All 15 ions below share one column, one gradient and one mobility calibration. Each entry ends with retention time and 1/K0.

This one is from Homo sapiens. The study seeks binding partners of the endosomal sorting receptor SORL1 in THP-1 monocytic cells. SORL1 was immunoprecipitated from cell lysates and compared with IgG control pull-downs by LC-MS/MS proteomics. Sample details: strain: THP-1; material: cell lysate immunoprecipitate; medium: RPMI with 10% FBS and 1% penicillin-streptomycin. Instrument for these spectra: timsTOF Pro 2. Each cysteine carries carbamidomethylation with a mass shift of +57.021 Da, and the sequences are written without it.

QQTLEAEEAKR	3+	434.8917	13.7	0.750
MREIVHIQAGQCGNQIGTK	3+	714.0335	29.0	0.888
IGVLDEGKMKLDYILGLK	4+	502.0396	63.5	0.821
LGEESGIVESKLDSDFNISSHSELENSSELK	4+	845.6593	52.1	0.967
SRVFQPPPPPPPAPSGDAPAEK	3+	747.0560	34.3	0.890
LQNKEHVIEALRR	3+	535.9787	19.4	0.825
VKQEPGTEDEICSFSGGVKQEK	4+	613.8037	29.7	0.870
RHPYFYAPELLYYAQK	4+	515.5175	50.5	0.813
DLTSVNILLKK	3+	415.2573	46.1	0.717
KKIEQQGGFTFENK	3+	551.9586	21.1	0.788
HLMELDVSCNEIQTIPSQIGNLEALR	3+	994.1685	64.9	1.022
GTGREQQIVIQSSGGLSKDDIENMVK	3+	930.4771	44.9	1.082
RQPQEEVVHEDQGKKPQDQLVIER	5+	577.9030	26.0	0.869
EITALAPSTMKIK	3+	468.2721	38.0	0.817
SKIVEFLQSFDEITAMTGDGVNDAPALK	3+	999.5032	67.0	1.024